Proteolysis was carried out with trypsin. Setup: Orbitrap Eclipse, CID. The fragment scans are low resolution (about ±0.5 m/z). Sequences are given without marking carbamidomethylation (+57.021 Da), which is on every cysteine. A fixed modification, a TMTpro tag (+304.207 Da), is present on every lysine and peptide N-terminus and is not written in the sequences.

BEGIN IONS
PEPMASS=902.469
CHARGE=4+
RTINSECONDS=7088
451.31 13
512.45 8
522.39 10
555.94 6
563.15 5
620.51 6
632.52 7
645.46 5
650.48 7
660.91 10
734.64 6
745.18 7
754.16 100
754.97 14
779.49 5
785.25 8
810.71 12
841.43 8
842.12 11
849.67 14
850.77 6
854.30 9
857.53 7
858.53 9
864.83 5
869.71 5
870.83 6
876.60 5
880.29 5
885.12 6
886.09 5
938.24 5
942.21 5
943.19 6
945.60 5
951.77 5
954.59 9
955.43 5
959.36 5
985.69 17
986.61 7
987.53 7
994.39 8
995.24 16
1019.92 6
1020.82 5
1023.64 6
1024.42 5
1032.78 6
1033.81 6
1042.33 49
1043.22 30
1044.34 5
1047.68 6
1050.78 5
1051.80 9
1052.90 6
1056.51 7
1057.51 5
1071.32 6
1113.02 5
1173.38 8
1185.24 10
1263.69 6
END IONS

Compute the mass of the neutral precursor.
That works out to 3605.847 Da: (m/z − 1.00728) × 4.

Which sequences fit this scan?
{"AAVVLCMDVGFTMSNSIPGIESPFEQAK": "99%"}

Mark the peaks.
451.31  y1
522.39  y2
650.48  y3
779.49  y4
1023.64  y6
754.16  y11++
810.71  y12++
854.30  y13++
954.59  y15++
645.46  b4
1263.69  b9
660.91  b10++
994.39  b16++
985.69  b16-H2O++
1042.33  b17-H2O++

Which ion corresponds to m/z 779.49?
The peak at m/z 779.49 is the ion y4, which here means the last 4 residues (EQAK), charge 1+.

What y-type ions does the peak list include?
y1, y2, y3, y4, y6, y11, y12, y13 and y15.

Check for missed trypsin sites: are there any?
The peptide contains none.